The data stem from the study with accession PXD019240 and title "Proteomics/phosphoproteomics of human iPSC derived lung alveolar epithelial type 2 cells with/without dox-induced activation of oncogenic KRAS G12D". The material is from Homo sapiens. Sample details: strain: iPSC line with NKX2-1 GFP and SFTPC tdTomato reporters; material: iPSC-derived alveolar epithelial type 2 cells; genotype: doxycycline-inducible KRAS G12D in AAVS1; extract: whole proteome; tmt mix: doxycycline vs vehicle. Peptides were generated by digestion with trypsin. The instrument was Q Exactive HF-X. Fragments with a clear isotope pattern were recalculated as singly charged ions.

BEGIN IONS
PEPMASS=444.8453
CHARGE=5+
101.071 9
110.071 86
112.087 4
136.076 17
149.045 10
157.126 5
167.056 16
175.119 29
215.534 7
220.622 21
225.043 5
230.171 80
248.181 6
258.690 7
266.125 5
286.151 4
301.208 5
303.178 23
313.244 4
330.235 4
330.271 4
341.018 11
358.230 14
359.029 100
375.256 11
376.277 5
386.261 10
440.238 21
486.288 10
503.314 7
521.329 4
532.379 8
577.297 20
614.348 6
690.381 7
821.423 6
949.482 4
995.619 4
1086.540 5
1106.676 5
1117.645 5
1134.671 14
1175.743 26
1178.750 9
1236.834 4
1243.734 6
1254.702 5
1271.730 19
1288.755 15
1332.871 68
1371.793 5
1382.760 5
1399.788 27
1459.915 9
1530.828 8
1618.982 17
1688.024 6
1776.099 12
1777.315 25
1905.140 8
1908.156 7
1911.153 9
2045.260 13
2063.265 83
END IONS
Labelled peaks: 101.07 imm(Q), 110.07 imm(H), 112.09 imm(R-17), 136.08 imm(Y), 175.12 y1, 220.62 y3^2+, 230.17 tag ion, 286.15 y2-17, 303.18 y2, 330.24 a1, 358.23 b1, 440.24 y3, 486.29 b2, 577.30 y4, 614.35 b3, 690.38 y5, 821.42 y6, 949.48 y7, 1086.54 y8, 1106.68 a5, 1117.65 b5-17, 1134.67 b5, 1243.73 a6, 1254.70 b6-17, 1271.73 b6, 1371.79 a7, 1382.76 b7-17, 1399.79 b7, 1530.83 b8
Proposed peptide: [TMT6plex]-QQQYK[TMT6plex]HQMLHHQR (confidence 0.99)
Error: +0.1 ppm | Explained intensity: 46% | Cleavages seen: 11 of 12 | From protein: YLP motif-containing protein 1 (YLPM1, P49750) | Position in protein: 120-132 | Species: Homo sapiens | Precursor neutral mass: 2219.190 Da